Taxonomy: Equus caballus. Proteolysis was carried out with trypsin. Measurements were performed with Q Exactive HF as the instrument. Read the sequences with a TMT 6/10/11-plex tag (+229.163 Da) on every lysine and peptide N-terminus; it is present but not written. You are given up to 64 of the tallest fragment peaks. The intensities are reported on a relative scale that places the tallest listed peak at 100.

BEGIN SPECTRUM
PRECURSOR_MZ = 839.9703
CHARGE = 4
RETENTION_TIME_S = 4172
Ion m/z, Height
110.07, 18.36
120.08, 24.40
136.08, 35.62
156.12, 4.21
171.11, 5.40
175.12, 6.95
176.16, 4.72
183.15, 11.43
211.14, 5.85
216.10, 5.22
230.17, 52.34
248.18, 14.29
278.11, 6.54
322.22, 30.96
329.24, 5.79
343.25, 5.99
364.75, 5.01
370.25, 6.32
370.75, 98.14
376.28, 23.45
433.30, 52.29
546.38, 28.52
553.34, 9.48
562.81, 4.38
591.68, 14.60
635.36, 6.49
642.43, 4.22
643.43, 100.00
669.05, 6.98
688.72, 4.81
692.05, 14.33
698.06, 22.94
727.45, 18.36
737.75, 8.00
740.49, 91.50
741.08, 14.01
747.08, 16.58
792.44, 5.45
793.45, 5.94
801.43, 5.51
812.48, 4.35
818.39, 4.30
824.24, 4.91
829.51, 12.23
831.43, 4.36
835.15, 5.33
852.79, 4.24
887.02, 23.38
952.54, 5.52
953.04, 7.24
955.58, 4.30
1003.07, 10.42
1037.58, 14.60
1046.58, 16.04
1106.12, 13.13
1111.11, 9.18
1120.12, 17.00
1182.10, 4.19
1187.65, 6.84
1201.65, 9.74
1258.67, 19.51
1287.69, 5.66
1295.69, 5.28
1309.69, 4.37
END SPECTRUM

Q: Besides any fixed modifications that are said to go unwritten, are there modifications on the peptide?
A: No.

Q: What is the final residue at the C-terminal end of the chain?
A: Lysine, K.

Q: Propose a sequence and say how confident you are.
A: LKEVEKQDDMTSFYNTPPLGK
Probability: 99%

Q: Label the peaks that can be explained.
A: y_1+ = 376.28; y_2+ = 433.30; y_3+ = 546.38; y_4+ = 643.43; y_4++ = 322.22; y_5+ = 740.49; y_5++ = 370.75; y_7+ = 955.58; b_1+ = 343.25; b_8++ = 829.51; b_8+++ = 553.34; b_9++ = 887.02; b_9+++ = 591.68; b_10++ = 952.54; b_10+++ = 635.36; b_11++ = 1003.07; b_11+++ = 669.05; b_12++ = 1046.58; b_12+++ = 698.06; b_13++ = 1120.12; b_13+++ = 747.08; b_14++ = 1201.65; b_14+++ = 801.43; b_15++ = 1258.67; b_12-H2O++ = 1037.58; b_13-H2O++ = 1111.11; internal LG = 171.11; internal PL-CO = 183.15; internal PL = 211.14; internal NT = 216.10; internal YN = 278.11; imm F = 120.08; imm Y = 136.08; whole tag = 230.17; b_10++ 13C = 953.04

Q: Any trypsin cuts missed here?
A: Yes, 2: after K2 and K6.

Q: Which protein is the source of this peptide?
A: Phosphorylase b kinase regulatory subunit (PHKB, F7CHY6), residues 1051 to 1071 (not unique: other genes encoding it, 1).

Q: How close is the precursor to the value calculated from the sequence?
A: The expected m/z is 839.9700, making the error +0.4 ppm.

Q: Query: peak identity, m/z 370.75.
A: The annotation at m/z 370.75 is y_5++, which stands for the last 5 residues (PPLGK), charge 2+.